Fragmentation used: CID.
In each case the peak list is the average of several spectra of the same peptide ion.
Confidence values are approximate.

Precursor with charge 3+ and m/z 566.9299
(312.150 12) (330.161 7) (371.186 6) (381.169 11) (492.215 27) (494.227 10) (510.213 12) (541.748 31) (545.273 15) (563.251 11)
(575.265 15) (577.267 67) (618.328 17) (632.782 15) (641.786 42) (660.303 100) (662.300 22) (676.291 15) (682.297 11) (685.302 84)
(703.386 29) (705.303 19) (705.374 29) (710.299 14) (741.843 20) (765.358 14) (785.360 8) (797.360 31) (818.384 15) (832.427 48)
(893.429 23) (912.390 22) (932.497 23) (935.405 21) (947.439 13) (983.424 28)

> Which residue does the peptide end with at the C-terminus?
R, arginine.

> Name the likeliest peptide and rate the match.
ESLSEAVADHPEMAGR (prob. 99%)

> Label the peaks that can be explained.
312.150 (b_3-H2O); 330.161 (b_3); 371.186 (int EAVA); 492.215 (y_9^2); 541.748 (y_10^2); 563.251 (y_5); 577.267 (y_11^2); 632.782 (y_12-H2O^2); 641.786 (y_12^2); 660.303 (y_6); 676.291 (y_13-H2O^2); 685.302 (y_13^2); 741.843 (y_14^2); 785.360 (y_15^2); 797.360 (y_7); 912.390 (y_8); 983.424 (y_9)

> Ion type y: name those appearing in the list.
y5, y6, y7, y8, y9, y10, y11, y12, y13, y14 and y15.